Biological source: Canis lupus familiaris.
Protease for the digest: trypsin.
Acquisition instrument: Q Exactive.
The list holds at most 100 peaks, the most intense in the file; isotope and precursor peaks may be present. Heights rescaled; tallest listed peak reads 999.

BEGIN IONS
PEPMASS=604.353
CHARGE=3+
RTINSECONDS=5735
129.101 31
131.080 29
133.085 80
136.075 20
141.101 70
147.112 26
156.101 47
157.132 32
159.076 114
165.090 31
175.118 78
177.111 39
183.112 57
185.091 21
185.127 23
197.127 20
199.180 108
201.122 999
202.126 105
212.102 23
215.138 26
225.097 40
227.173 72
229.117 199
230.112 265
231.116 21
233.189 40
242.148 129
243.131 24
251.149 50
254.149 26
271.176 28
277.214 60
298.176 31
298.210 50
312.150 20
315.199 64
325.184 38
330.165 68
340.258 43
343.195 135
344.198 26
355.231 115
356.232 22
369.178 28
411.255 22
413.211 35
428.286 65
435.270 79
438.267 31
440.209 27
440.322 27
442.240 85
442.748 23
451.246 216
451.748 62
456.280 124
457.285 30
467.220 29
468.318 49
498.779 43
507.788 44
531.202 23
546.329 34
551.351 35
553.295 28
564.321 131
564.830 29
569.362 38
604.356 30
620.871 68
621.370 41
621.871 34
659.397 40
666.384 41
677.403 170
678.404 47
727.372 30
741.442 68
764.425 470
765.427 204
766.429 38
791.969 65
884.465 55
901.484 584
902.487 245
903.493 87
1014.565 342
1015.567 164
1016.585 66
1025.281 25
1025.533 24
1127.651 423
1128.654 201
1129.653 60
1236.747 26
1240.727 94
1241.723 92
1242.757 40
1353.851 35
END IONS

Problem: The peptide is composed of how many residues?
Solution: Residue count: 16.

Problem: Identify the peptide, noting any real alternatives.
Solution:
  DLTGALILIHSLEFLR (99%)

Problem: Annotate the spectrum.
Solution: y1 at 175.12; y3 at 435.27; y5 at 677.40; y6 at 764.43; y7 at 901.48; y7^2+ at 451.25; y8 at 1014.57; y8^2+ at 507.79; y9 at 1127.65; y10 at 1240.73; y10^2+ at 620.87; y13^2+ at 741.44; y14^2+ at 791.97; b2 at 229.12; b3 at 330.17; y2-17 at 271.18; y7-17 at 884.47; y7-18^2+ at 442.24; y8-18^2+ at 498.78; b3-18 at 312.15; b4-18 at 369.18; b5-18 at 440.21; b6-18 at 553.30; b7-18 at 666.38; a2 at 201.12; int. TG-28 at 131.08; int. AL-28 at 157.13; int. TG at 159.08; int. AL at 185.13; int. LT-18 at 197.13; int. LI-28 at 199.18; int. TGA-18 at 212.10; int. LT at 215.14; int. HS at 225.10; int. LI at 227.17; int. TGA at 230.11; int. GAL at 242.15; int. LE at 243.13; int. IH at 251.15; int. ALI at 298.21; int. LIL at 340.26; int. LTGA at 343.20; int. GALI at 355.23; int. HSLE at 467.22; a2 M+1 at 202.13; int. TGA M+1 at 231.12; int. LTGA M+1 at 344.20; int. GALI M+1 at 356.23; y7^2+ M+1 at 451.75; y10^2+ M+1 at 621.37; y10^2+ M+2 at 621.87; y5 M+1 at 678.40; y6 M+1 at 765.43; y6 M+2 at 766.43; y7 M+1 at 902.49; y7 M+2 at 903.49; y8 M+1 at 1015.57; y9 M+1 at 1128.65; y9 M+2 at 1129.65; y10 M+1 at 1241.72

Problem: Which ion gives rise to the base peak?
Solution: What appears at m/z 201.122 is a2, namely the first 2 residues (DL), charge 1+, minus CO.